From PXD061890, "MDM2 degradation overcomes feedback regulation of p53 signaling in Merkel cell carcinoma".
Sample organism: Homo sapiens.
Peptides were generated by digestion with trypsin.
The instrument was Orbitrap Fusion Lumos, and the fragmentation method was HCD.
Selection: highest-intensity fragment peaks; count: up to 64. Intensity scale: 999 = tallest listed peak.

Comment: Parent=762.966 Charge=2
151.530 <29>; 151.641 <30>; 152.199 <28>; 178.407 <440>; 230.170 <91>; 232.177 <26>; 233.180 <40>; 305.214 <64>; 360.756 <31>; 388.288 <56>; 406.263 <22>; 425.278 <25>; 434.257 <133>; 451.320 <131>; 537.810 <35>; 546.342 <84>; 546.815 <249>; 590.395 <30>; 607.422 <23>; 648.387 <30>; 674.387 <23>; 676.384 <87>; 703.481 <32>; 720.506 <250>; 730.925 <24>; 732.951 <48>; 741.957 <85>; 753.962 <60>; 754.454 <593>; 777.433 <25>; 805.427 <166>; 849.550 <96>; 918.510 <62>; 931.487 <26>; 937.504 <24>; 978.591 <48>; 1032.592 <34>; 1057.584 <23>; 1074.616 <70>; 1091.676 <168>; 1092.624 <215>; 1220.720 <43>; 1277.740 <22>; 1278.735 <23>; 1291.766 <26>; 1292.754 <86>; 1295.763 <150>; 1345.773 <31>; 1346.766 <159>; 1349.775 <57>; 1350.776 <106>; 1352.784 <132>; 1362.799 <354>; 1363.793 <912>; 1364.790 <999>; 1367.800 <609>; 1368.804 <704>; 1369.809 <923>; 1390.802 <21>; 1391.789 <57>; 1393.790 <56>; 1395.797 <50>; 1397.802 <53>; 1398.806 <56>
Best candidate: (tmtpro)-ELEELRK(tmtpro)
Confidence in the match: 75%
Could also be: (tmtpro)-ELEEIRK(tmtpro), probability 25%
Peak labels (best match): {"451.320": "y1", "607.422": "y2", "720.506": "y3", "849.550": "y4", "425.278": "y4++", "978.591": "y5", "1091.676": "y6", "546.342": "y6++", "434.257": "b1", "676.384": "b3", "805.427": "b4", "918.510": "b5", "1074.616": "b6", "537.810": "b6++", "590.395": "y2-NH3", "703.481": "y3-NH3", "1057.584": "b6-NH3", "406.263": "a1", "648.387": "a3", "777.433": "a4", "753.962": "precursor-H2O++", "754.454": "precursor-NH3++", "305.214": "cleaved tag"}